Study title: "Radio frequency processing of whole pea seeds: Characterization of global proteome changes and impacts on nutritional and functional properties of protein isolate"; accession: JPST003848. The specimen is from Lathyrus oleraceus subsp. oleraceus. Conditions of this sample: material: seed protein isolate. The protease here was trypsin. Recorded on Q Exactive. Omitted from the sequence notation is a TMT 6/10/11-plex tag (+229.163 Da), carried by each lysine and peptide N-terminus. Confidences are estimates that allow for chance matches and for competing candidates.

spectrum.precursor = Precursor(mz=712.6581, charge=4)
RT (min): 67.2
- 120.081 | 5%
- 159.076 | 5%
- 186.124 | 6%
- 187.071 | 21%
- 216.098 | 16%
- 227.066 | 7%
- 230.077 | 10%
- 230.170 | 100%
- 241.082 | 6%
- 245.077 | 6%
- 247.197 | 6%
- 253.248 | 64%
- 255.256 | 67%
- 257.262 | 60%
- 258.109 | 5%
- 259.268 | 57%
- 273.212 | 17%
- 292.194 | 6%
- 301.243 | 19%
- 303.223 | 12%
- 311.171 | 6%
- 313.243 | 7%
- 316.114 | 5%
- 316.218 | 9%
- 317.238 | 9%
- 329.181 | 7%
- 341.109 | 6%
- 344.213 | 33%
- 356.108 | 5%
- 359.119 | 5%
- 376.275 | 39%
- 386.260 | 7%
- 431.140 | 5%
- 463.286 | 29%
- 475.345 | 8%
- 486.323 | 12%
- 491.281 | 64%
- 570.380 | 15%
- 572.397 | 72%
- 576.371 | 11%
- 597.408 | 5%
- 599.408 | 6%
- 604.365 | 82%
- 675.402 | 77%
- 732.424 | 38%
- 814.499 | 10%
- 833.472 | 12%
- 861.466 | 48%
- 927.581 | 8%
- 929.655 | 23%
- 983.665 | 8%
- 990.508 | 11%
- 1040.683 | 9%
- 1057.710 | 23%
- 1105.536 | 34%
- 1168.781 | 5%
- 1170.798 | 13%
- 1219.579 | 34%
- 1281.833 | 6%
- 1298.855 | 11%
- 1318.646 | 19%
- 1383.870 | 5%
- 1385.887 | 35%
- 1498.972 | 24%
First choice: NFLAGEEDNVISQIQKQVK (confident, 99%)
Mods: only the fixed ones | Explained intensity: 50% | Taxon: Pisum sativum | Order not fixed by the main ion series: I11-Q17
Assigned peaks: whole tag = 230.170, b3 = 604.365, b4 = 675.402, b2 = 491.281, b6 = 861.466, y1 = 376.275, b5 = 732.424, b8 = 1105.536, b9 = 1219.579, b1 = 344.213, a2 = 463.286, b10 = 1318.646, a6 = 833.472, a3 = 576.371, b7 = 990.508, a1 = 316.218, y2 = 475.345, internal ISQ = 329.181, internal IQK = 599.408, internal EDN-H2O = 341.109, internal ISQ-H2O = 311.171, internal GEED = 431.140, internal AGE = 258.109, internal GEE = 316.114, F immonium = 120.081, internal EDN = 359.119